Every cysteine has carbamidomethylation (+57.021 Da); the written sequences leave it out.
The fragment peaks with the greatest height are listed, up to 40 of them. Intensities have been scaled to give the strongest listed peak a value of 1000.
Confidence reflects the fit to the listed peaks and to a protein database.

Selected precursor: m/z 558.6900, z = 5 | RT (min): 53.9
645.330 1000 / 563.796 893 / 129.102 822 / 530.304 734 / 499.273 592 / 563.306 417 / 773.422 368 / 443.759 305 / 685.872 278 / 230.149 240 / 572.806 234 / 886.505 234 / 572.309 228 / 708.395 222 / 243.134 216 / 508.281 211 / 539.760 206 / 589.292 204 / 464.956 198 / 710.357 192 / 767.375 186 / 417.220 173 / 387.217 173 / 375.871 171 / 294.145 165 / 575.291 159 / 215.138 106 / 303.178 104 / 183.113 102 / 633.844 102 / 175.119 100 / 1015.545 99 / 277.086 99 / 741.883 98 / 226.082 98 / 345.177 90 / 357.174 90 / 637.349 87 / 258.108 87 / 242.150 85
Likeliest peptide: TKDSKLEM[+15.9949]EVLENLQELKDLNQR
Conf.: 99%
PTMs: oxidation on M8 | Protein: Splicing factor YJU2 (YJU2, Q9BW85) | Location: 141-163 | Species: Homo sapiens | Observed mass: 2788.414 Da
Marked peaks:
645.330 1000 (y_5) / 563.796 893 (y_9-NH3++) / 129.102 822 (none) / 530.304 734 (y_4) / 499.273 592 (y_8-H2O++) / 563.306 417 (y_9-H2O++) / 773.422 368 (y_6) / 443.759 305 (y_7++) / 685.872 278 (y_11++) / 230.149 240 (b_2) / 572.806 234 (y_9++ isotope) / 886.505 234 (y_7) / 572.309 228 (y_9++) / 708.395 222 (none) / 243.134 216 (int(LE)) / 508.281 211 (y_8++) / 539.760 206 (b_9++) / 589.292 204 (b_10++) / 464.956 198 (none) / 710.357 192 (b_12++) / 767.375 186 (b_13++) / 417.220 173 (y_3) / 387.217 173 (y_6++) / 375.871 171 (none) / 294.145 165 (none) / 575.291 159 (none) / 215.138 106 (int(LE-CO)) / 303.178 104 (y_2) / 183.113 102 (none) / 633.844 102 (none) / 175.119 100 (y_1) / 1015.545 99 (y_8) / 277.086 99 (int(EM[+15.9949])) / 741.883 98 (y_12-NH3++) / 226.082 98 (none) / 345.177 90 (b_3) / 357.174 90 (int(LEN)) / 637.349 87 (none) / 258.108 87 (int(QE)) / 242.150 85 (int(LQ))

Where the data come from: Taxonomy: Homo sapiens. Proteins were digested with trypsin. Peptides were fragmented with HCD.